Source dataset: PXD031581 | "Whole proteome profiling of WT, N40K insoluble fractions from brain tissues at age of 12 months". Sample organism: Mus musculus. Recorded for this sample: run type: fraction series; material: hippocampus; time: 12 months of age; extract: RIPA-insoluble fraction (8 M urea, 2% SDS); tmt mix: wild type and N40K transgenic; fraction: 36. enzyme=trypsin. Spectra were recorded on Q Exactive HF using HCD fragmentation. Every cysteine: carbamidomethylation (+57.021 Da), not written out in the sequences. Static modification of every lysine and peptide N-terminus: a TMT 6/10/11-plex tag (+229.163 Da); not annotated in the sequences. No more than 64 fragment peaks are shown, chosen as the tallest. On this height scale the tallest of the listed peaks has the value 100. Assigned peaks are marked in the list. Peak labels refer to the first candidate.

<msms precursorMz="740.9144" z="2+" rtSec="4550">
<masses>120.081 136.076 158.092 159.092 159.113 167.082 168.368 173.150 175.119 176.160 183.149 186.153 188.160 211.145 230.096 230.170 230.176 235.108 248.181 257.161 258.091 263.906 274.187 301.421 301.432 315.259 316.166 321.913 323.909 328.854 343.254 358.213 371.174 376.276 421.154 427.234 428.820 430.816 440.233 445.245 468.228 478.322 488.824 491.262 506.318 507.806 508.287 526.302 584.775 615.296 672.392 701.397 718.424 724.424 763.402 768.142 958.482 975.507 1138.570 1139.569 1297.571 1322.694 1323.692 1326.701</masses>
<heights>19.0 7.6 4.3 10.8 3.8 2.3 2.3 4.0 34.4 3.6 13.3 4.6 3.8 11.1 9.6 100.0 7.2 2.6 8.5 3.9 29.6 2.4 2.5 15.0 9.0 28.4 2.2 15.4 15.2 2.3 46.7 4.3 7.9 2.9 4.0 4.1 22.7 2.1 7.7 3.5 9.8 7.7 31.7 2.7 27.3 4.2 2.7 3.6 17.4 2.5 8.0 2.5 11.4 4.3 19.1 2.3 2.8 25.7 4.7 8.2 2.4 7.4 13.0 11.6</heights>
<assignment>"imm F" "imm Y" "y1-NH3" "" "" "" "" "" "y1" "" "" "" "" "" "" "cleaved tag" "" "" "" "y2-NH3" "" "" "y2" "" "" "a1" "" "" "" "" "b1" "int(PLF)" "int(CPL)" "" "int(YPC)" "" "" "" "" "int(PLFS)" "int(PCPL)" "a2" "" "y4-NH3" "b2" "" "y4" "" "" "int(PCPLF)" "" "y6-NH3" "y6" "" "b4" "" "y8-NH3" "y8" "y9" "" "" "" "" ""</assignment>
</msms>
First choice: LYPCPLFSVR [very strong, 99%]
PTMs: only the fixed ones
Elemental formula: C67[13C]4H110N15[15N]O16S
Error: +2.1 ppm
Bonds covered: 6 of 9
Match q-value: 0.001
Protein: Zinc finger FYVE domain-containing protein (Zfyve9, A2A8R0)
Location: 1056-1065
Species: Mus musculus